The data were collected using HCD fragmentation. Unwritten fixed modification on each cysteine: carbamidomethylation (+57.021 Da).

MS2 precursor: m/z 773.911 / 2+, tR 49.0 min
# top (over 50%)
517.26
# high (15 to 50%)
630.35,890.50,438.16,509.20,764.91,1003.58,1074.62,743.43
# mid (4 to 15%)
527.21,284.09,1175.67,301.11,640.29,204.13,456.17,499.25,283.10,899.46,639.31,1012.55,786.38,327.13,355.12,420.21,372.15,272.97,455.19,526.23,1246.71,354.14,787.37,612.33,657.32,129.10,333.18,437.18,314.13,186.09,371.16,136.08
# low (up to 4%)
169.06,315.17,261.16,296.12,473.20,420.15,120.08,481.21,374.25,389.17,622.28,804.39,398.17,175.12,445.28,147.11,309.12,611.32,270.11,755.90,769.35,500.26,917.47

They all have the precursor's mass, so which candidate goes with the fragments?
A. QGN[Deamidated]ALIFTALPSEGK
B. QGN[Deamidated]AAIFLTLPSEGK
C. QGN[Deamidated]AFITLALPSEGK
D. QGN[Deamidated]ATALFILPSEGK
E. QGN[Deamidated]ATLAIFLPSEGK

D fits best. Matched b and y ion counts: 12 for A, 12 for B, 12 for C, 19 for D and 16 for E.

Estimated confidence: 0.99
Marked peaks: imm F = 120.08, y1-H2O = 129.10, y1 = 147.11, b2-NH3 = 169.06, b2 = 186.09, y2 = 204.13, int(LF) = 261.16, b3-H2O = 283.10, b3-NH3 = 284.09, int(PSE-H2O) = 296.12, b3 = 301.11, int(PSE) = 314.13, y3-H2O = 315.17, y3 = 333.18, b4-H2O = 354.14, b4-NH3 = 355.12, int(PSEG) = 371.16, b4 = 372.15, int(LFI) = 374.25, y4 = 420.21, int(ALFI) = 445.28, b5-H2O = 455.19, b5-NH3 = 456.17, b5 = 473.20, y5-H2O = 499.25, y5 = 517.26, b6-H2O = 526.23, b6-NH3 = 527.21, y6-H2O = 612.33, y6 = 630.35, b7-H2O = 639.31, b7-NH3 = 640.29, b7 = 657.32, y7 = 743.43, precursor-H2O²⁺ = 764.91, b8-H2O = 786.38, b8-NH3 = 787.37, b8 = 804.39, y8 = 890.50, b9-H2O = 899.46, b9 = 917.47, y9 = 1003.58, b10-H2O = 1012.55, y10 = 1074.62, y11 = 1175.67, y12 = 1246.71